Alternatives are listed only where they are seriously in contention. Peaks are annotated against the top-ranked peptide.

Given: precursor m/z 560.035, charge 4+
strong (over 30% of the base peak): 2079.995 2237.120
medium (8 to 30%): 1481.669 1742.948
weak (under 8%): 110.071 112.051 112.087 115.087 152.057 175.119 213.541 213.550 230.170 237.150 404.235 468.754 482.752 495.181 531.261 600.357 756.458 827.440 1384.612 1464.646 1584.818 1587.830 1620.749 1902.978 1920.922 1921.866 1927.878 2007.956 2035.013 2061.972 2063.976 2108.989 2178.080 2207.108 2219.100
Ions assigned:
112.087 → imm. R-NH3
175.119 → y1
230.170 → intact tag
404.235 → b2
495.181 → y3
600.357 → b4
756.458 → b5
1384.612 → y9
1464.646 → y10-NH3
1481.669 → y10
1620.749 → y11-NH3
1742.948 → b12
1902.978 → b13
1920.922 → y14
2237.120 → parent
Candidate peptides:
#1 (+229.16)-SSPVRPSSEK(+229.16)NDC(+57.02)C(+57.02)R 0.99
Chemical formula: C84[13C]8H155N27[15N]2O31S2
Share of listed intensity explained: 65%
Source protein: Lysine-specific demethylase 5B (KDM5B, Q9UGL1)
Location: 1383-1397
Taxon: Homo sapiens
Stretches of unproven order: P3-V4, S7-D12

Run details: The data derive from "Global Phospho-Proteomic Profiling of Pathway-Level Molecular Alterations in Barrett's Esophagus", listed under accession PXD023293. The sample was prepared from Homo sapiens. The sample: material: esophageal biopsy; multiplexed: Barrett's esophagus, paired adjacent normal and non-Barrett's control biopsies. Enzyme: trypsin. Measurements were performed with Q Exactive HF-X as the instrument. Fragment peaks have been charge-reduced to 1+ wherever their charge could be determined.